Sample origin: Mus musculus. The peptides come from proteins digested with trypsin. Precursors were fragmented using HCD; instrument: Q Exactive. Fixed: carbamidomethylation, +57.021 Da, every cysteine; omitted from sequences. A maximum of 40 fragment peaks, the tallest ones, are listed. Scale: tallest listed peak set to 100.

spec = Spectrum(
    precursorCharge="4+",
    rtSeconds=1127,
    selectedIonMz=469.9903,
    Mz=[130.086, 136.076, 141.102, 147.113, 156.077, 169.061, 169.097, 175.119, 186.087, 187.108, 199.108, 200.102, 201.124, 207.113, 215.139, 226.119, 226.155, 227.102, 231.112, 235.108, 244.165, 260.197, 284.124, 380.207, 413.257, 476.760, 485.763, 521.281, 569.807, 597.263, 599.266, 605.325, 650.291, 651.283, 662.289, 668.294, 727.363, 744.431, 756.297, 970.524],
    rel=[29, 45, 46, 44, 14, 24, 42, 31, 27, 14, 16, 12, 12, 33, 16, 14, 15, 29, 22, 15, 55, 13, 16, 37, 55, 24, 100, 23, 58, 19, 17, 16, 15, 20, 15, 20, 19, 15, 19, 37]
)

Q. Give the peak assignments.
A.
- y1 +K, 147.113
- y2 +P, 244.165
- y6, 744.431
- y8 +PE, 970.524
- y8++, 485.763
- y9++ +A, 521.281
- y10++ +P, 569.807
- y10+++, 380.207
- y11++ +A, 605.325
- b2 +GQ, 186.087
- b7, 597.263
- b8 +A, 668.294
- y1-NH3, 130.086
- y2-H2O, 226.155
- y8-H2O++, 476.760
- b2-NH3, 169.061
- b8-H2O, 650.291
- int. AP-CO, 141.102
- int. AP, 169.097
- int. PE-CO, 199.108
- int. QA, 200.102
- int. AGP, 226.119
- int. PE, 227.102
- int. GPE, 284.124
- int. PEEDK, 599.266
- int. PEEDKK, 727.363

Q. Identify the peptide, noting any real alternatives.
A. GQAGPEGAAPAPEEDKKPK [confident]

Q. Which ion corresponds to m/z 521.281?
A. What appears at m/z 521.281 is y9++, namely the last 9 residues (APEEDKKPK), charge 2+.

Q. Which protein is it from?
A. Hypoxia up-regulated protein 1 (Hyou1, Q9JKR6), residues 670 to 688.

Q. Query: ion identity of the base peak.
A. For m/z 485.763, the assignment is y8++: the last 8 residues (PEEDKKPK), charge 2+.